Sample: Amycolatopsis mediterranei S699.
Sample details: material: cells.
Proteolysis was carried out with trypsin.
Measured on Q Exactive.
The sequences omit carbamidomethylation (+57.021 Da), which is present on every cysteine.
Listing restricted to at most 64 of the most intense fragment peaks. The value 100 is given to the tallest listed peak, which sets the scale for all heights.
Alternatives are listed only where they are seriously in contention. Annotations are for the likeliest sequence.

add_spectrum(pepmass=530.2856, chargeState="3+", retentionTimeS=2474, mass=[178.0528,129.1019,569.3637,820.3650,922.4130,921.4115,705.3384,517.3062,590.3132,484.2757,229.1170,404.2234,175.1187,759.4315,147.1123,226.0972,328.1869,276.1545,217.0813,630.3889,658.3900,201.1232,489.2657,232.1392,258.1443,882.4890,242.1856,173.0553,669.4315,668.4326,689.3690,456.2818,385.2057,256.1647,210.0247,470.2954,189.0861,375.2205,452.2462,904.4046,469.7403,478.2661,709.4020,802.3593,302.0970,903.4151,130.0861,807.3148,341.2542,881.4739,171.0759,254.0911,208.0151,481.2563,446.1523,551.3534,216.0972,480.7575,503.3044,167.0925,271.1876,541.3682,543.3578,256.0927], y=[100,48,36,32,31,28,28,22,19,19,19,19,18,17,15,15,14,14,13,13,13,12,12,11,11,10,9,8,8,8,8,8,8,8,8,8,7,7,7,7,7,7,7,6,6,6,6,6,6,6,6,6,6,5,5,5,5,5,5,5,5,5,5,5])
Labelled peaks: 129.1019 (y1-H2O), 569.3637 (b5), 820.3650 (y7), 922.4130 (y8 iso1), 921.4115 (y8), 705.3384 (y6), 590.3132 (y5), 147.1123 (y1), 328.1869 (VEV internal), 276.1545 (y2), 489.2657 (y4), 258.1443 (y2-H2O), 242.1856 (b2), 668.4326 (b6), 456.2818 (KVEV internal), 470.2954 (b4), 375.2205 (y3), 802.3593 (y7-H2O), 130.0861 (y1-NH3), 341.2542 (b3), 446.1523 (DDTN internal), 551.3534 (b5-H2O), 541.3682 (a5)
Candidate: LKVEVVTDDTNVEK (confidence 99%)
Chemical formula: C68H117N17O26
Monoisotopic mass: 1587.8356 Da
Explained intensity: 43%
Cleavages seen: 12 of 13
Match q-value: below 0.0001
Taxon: Amycolatopsis mediterranei
Neutral mass: 1587.835 Da